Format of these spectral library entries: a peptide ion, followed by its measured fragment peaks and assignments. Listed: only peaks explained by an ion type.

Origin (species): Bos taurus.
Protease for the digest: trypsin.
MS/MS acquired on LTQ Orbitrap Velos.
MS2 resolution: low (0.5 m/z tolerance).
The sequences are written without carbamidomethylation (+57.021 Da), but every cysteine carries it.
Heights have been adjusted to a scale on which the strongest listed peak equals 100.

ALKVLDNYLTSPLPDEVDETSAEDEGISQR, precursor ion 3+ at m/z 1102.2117
560.40 27 y5+
689.46 22 y6+
804.40 22 y7+
933.48 36 y8+
938.88 63 y17++
995.39 46 y18++
1004.56 54 y9+
1030.55 31 b9+
1044.12 100 y19++
1131.61 36 b10+
1138.17 65 y21++
1151.22 23 b21++
1218.68 36 b11+
1219.76 31 b11+ 13C
1308.59 66 b24++
1321.56 40 y12+
1401.62 20 b26++
1428.74 75 b13+
1436.74 52 y13+
1458.38 51 b27++
1566.19 58 b29++
Certainty: secure

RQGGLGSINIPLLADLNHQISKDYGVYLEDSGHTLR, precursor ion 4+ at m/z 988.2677
785.46 48 y7+
876.89 28 y15++
883.51 100 b9+
884.58 46 b9+ 13C
914.37 65 y8+
935.81 70 b18++
996.54 52 b10+
999.84 32 b19++
1027.50 73 y9+
1028.36 57 y9+ 13C
1099.62 41 b21++
1190.66 88 y10+
1191.65 54 y10+ 13C
1346.68 29 y12+
1373.06 26 y24++
1477.82 56 y26++
Certainty: secure

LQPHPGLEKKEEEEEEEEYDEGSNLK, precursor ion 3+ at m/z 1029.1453
518.17 5 y5+
647.38 13 y6+
743.45 3 b7+
762.47 6 y7+
925.37 16 y8+
926.40 6 y8+ 13C
949.05 100 y24+++
1054.35 7 y9+
1055.41 3 y9+ 13C
1162.81 8 b19++
1183.46 12 y10+
1184.44 4 y10+ 13C
1220.13 18 b20++
1257.14 4 y21++
1296.85 23 y22-H2O++ or y22-NH3++
1305.76 94 y22++
1312.54 4 y11+
1313.43 4 y11+ 13C
1422.74 45 y24++
1441.63 2 y12+
1570.69 4 y13+
Certainty: secure